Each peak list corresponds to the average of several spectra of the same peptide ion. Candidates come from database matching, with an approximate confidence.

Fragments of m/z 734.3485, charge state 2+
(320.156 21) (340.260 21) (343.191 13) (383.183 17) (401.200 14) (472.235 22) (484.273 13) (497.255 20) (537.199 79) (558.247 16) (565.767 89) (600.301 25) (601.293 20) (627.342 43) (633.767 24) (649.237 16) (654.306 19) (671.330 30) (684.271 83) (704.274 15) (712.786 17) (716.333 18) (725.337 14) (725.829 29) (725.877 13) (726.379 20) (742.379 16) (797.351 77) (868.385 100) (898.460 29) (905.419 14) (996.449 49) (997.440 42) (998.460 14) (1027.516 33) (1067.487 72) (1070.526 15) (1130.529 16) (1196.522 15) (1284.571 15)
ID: LASEAQALFDSC(cam)R
Conf.: near certain
Elemental formula: C61H98N18O22S; Explained intensity: 60%; Bonds covered: 7 of 12; Residues the ladder does not order: L1-S3, D10-R13
Interpreted peaks: b(4)-H2O (383.18) | b(4) (401.20) | b(5) (472.24) | y(4) (537.20) | b(6) (600.30) | y(11)-NH3^2+ (633.77) | b(7)-NH3 (654.31) | b(7) (671.33) | y(5) (684.27) | precursor-H2O^2+ (725.34) | precursor-NH3^2+ (725.83) | y(6) (797.35) | y(7) (868.39) | y(8) (996.45) | y(8) 13C (997.44) | y(8) 13C2 (998.46) | y(9) (1067.49) | y(10) (1196.52)

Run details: The material is from Zea mays. MS/MS fragmentation: CID.